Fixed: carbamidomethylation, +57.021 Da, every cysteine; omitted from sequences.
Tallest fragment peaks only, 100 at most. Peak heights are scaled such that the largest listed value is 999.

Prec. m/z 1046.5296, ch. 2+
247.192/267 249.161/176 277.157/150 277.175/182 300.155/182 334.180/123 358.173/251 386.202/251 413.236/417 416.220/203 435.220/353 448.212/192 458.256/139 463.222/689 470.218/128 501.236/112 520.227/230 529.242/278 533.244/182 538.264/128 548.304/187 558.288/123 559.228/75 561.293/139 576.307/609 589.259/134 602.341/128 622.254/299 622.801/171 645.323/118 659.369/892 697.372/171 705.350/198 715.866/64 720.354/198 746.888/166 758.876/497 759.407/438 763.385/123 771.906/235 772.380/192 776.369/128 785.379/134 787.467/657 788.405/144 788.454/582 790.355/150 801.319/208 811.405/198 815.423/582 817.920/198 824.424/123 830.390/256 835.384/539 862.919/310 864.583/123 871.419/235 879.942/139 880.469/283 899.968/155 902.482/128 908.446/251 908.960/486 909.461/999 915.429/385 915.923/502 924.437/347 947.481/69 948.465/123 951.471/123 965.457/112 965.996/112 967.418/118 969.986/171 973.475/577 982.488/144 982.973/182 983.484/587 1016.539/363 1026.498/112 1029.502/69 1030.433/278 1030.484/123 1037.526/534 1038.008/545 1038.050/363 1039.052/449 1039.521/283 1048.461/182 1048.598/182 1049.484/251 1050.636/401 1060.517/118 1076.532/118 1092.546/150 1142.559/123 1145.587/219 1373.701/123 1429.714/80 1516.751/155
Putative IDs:
1. YIGELSGDLQNDKGNLEVK (0.99)
Modified residues: none | Chemical formula: C90H146N24O33 | Monoisotopic mass: 2091.0484 Da | Precursor mass error: -1.8 ppm | Matched intensity: 43% | Backbone bonds with an ion: 14 of 18 | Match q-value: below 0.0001 | Precursor neutral mass: 2091.045 Da | Order not fixed by the main ion series: Y1-I2, N15-V18
Fragment ions:
* 602.341 = y5
* 659.369 = y6 +G
* 787.467 = y7 +K
* 902.482 = y8 +D
* 1016.539 = y9 +N
* 1429.714 = y13
* 1516.751 = y14 +S
* 758.876 = y14²⁺
* 815.423 = y15²⁺ +L
* 879.942 = y16²⁺ +E
* 908.446 = y17²⁺ +G
* 277.157 = b2 +YI
* 334.180 = b3 +G
* 463.222 = b4 +E
* 576.307 = b5 +L
* 720.354 = b7 +SG
* 835.384 = b8 +D
* 948.465 = b9 +L
* 1076.532 = b10 +Q
* 973.475 = b18²⁺
* 871.419 = y16-NH3²⁺
* 558.288 = b5-H2O
* 645.323 = b6-H2O
* 915.429 = b17-NH3²⁺
* 249.161 = a2
* 435.220 = a4
* 548.304 = a5
* 1037.526 = prec-H2O²⁺
* 1038.008 = prec-NH3²⁺
* 300.155 = int(IGE)
* 358.173 = int(NDK)
* 413.236 = int(IGEL)
* 915.923 = b17-NH3²⁺ iso1

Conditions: Origin (species): Flavobacterium sp. F52. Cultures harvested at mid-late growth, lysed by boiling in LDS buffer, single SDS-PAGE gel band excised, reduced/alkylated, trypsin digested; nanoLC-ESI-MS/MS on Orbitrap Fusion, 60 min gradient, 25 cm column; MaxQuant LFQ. Sample details: strain: DSM2064 (UW101); material: whole cells; medium: minimal A medium with xyloglucan. The protein sample was treated with trypsin for digestion. Instrument = Orbitrap Fusion.